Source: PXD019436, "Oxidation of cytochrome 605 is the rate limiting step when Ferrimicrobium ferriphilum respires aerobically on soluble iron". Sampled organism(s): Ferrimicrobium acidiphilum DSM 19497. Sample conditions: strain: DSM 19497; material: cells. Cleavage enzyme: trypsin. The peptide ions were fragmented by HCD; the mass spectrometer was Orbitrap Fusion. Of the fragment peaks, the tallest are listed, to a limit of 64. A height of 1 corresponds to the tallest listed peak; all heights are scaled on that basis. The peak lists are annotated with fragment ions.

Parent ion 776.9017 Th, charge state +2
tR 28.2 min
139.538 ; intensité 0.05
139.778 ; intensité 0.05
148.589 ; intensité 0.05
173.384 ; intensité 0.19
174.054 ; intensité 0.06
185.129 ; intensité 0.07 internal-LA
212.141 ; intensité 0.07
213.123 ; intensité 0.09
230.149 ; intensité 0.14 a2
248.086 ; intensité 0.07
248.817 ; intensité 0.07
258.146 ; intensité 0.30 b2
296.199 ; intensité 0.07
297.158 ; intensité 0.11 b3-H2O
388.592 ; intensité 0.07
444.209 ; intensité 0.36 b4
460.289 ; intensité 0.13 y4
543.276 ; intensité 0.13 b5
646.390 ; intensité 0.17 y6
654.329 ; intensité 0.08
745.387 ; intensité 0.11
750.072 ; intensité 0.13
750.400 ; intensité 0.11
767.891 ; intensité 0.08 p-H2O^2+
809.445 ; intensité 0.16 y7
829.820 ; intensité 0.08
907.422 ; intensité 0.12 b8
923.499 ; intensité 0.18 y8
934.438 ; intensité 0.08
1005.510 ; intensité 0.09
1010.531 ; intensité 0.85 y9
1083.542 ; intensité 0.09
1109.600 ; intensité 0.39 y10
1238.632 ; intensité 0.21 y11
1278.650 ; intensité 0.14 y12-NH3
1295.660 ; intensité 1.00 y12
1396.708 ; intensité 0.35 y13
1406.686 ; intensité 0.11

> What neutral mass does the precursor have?
Multiplying (m/z − 1.00728) by 2 gives a neutral mass of 1551.789 Da.

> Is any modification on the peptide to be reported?
Yes, specifically carbamidomethylation on the N-terminus.

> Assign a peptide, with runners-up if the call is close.
(cam)-VTGEVSNYSVTLAR
Estimated probability: 0.85
Close rivals: none